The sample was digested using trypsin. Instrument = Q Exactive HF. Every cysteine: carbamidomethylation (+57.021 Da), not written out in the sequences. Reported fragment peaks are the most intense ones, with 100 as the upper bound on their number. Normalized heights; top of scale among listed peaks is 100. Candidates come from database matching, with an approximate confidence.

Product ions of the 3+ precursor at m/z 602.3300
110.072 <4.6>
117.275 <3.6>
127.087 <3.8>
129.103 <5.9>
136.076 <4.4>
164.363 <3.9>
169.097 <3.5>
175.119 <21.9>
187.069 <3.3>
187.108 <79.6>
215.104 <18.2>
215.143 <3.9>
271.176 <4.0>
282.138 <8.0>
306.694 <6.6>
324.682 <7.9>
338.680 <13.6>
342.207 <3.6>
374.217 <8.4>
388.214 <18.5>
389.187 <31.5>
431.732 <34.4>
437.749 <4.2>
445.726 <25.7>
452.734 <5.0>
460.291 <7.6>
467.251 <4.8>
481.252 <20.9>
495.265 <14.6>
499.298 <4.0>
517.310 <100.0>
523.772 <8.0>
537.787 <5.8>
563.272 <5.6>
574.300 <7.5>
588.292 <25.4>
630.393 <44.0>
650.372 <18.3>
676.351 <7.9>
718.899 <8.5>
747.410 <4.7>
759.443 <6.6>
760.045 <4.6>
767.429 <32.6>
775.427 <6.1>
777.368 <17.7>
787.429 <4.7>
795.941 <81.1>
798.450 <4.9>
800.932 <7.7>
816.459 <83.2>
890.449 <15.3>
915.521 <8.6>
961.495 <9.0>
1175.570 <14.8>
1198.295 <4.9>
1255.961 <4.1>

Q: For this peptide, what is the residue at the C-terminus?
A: Arginine, symbol R.

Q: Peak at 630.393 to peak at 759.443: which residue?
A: The separation is 129.050, consistent with glutamate (E) at residue mass 129.043.

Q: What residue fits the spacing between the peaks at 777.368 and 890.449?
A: Measured gap 113.081 versus residue mass 113.084: a match to leucine or isoleucine (L/I).

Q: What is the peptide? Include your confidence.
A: {"DVGPHRDLVGELGTALR": "99%"}

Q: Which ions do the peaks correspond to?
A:
110.072	imm. H
175.119	y1
187.108	a2
215.104	b2
271.176	y2-NH3
306.694	y6-H2O++
342.207	y3-NH3
389.187	b7++
445.726	b8++
460.291	y4
495.265	b9++
499.298	y5-H2O
517.310	y5
523.772	b10++
588.292	b11++
630.393	y6
650.372	y12++
718.899	y13++
759.443	y7
767.429	y14++
777.368	b7
787.429	y15-NH3++
795.941	y15++
798.450	y8-H2O
816.459	y8
890.449	b8
915.521	y9
1175.570	b11

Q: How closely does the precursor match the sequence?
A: Compared with the calculated m/z (602.3270), the error amounts to +5.0 ppm.

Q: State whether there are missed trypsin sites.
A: The chain stayed uncut after R6, which makes 1.

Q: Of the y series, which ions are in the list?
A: y1, y4, y5, y6, y7, y8, y9, y12, y13, y14 and y15.

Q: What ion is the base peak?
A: m/z 517.310 = y5; the last 5 residues (GTALR), charge 1+.